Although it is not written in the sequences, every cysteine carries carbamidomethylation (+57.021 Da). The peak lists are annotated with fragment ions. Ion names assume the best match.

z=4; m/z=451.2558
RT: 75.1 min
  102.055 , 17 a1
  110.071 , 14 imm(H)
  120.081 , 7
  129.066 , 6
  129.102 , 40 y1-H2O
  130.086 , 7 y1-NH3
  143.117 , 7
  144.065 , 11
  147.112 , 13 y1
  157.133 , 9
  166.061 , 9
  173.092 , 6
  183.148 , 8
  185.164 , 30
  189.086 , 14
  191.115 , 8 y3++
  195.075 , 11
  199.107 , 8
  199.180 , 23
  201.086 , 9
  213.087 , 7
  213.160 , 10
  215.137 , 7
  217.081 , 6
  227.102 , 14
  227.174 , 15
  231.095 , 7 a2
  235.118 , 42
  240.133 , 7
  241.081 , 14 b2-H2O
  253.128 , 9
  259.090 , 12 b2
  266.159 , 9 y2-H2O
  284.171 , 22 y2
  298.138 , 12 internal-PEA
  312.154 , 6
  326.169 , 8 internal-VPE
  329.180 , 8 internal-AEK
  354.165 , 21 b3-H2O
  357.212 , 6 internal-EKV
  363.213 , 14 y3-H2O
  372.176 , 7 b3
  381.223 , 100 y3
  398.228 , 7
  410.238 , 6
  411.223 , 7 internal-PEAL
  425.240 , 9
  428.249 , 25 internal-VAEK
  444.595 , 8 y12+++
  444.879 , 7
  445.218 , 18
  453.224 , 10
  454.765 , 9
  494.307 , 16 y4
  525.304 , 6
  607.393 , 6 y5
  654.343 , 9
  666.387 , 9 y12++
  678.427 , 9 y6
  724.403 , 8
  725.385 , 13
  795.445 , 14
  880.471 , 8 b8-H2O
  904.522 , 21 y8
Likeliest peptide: EELVAEKVPEALIPHK, probability 0.99
Modified residues: none
Chemical formula: C82H136N20O25
Calculated mass: 1800.9985 Da
Precursor mass error: -2.5 ppm
Backbone bonds with an ion: 10 of 15

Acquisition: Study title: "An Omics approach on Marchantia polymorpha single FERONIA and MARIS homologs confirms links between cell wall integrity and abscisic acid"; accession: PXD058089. The sample is from Marchantia polymorpha. Experimental condition: run type: fraction series; material: thallus with rhizoids; pooled conditions: Tak-1, Tak-2, Mpfer-1, Mpmri-1; extract: strong cation exchange fractionation; fraction: SCX fraction 8. The peptides come from proteins digested with trypsin. MS instrument: Q Exactive Plus | fragmentation: HCD.